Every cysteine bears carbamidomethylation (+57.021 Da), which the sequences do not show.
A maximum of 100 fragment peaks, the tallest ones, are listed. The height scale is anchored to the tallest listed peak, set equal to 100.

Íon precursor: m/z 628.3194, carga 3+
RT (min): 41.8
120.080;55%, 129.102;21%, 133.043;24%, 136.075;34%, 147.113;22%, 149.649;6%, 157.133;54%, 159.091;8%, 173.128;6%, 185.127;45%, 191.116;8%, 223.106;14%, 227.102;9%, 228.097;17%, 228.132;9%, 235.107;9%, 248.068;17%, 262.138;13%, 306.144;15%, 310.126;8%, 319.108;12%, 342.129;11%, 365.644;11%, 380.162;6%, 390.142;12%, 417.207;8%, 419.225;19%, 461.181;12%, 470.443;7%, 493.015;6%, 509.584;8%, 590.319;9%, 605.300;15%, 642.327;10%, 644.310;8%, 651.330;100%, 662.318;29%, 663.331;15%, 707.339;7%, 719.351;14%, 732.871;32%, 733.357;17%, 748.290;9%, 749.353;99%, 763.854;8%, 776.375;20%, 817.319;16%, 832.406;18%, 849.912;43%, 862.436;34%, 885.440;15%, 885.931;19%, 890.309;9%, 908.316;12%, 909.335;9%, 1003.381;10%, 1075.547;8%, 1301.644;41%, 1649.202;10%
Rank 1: IAFSYPEDKLESLQDK
Chance of being right: 0.99
Also possible: none close
Modifications: none
Matched intensity: 52%
Backbone bonds with an ion: 10 of 15
Taxon: Caenorhabditis elegans
Identified fragments:
y1: 147.113
y2: 262.138
y5: 590.319
y6: 719.351
y9: 1075.547
y11: 1301.644
y11++: 651.330
y12++: 732.871
y13++: 776.375
y14++: 849.912
y15++: 885.440
b2: 185.127
b4: 419.225
y1-H2O: 129.102
y11-H2O++: 642.327
a2: 157.133
internal-PE: 227.102
internal-FS: 235.107
internal-AFS: 306.144
internal-PED: 342.129
imm F: 120.080
imm Y: 136.075

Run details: Source species: Caenorhabditis elegans. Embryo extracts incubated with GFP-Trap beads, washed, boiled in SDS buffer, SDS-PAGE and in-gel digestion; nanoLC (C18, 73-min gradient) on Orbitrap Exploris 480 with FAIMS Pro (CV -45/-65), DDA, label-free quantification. Sample conditions: material: embryos; treatment: heat stress (26 °C); extract: GFP-Trap immunoprecipitation. Digestion protease: trypsin. Measured on Orbitrap Exploris 480 (HCD).